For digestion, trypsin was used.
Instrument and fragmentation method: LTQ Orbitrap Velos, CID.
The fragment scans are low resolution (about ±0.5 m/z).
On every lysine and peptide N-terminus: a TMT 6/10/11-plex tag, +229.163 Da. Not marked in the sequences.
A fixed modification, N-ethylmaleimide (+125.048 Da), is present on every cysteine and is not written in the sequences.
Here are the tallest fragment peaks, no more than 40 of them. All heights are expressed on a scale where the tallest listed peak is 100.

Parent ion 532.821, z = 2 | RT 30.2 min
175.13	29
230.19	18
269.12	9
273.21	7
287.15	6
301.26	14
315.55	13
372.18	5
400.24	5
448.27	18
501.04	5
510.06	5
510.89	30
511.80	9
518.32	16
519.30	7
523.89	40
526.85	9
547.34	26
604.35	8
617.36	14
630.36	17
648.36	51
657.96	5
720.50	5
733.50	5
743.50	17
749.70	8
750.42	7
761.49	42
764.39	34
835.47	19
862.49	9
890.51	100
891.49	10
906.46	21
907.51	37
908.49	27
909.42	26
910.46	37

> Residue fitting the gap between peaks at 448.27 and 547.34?
Peak-to-peak difference 99.07; matches valine (V), residue mass 99.07.

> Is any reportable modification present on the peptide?
No modifications to list.

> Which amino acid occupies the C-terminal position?
Arginine [R].

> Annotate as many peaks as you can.
175.13 → y1
273.21 → a1
287.15 → y2-NH3
301.26 → b1
400.24 → y3-NH3
448.27 → b2
518.32 → y4
523.89 → prec-H2O(2+)
547.34 → b3
617.36 → y5
630.36 → b4-H2O
648.36 → b4
733.50 → a5
743.50 → b5-H2O
761.49 → b5
764.39 → y6
862.49 → a6
890.51 → b6
891.49 → b6+i

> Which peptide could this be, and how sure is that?
AFVTLER (prob. 99%)